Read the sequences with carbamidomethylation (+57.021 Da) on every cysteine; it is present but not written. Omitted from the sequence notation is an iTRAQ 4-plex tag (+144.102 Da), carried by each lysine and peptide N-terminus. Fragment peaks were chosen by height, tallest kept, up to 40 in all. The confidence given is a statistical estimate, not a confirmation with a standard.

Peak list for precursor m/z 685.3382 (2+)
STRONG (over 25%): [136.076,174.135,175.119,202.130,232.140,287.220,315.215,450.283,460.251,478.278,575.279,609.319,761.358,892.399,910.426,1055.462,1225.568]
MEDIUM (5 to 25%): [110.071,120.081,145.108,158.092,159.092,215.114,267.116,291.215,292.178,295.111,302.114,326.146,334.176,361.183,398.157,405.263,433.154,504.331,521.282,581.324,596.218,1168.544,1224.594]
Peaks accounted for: 175.119 (y1), 232.140 (y2), 361.183 (y3), 460.251 (y4), 575.279 (y5), 761.358 (y6), 892.399 (y7), 1055.462 (y8), 1168.544 (y9), 202.130 (b1), 315.215 (b2), 478.278 (b3), 609.319 (b4), 910.426 (b6), 158.092 (y1-NH3), 215.114 (y2-NH3), 174.135 (a1), 287.220 (a2), 450.283 (a3), 581.324 (a4), 267.116 (internal YM-CO), 295.111 (internal YM), 302.114 (internal WD), 433.154 (internal MWD), 596.218 (internal YMWD), 136.076 (imm(Y)), 159.092 (imm(W)), 145.108 (tag ion)
Matches: {"GIYMWDVEGR": "99%"}
Modified residues: only the fixed ones; Molecular formula: C59[13C]3H92N15[15N]O17S; Calculated mass: 1368.6618 Da; Mass error: +0.0 ppm; Matched intensity: 83%; Species: Mus musculus; Precursor neutral mass: 1368.662 Da

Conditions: The sample comes from Mus musculus. Conditions of this sample: material: sperm; itraq mix: Cmtm4 knockout and wild type. Proteins were cut into peptides with trypsin. Data acquired on Q Exactive.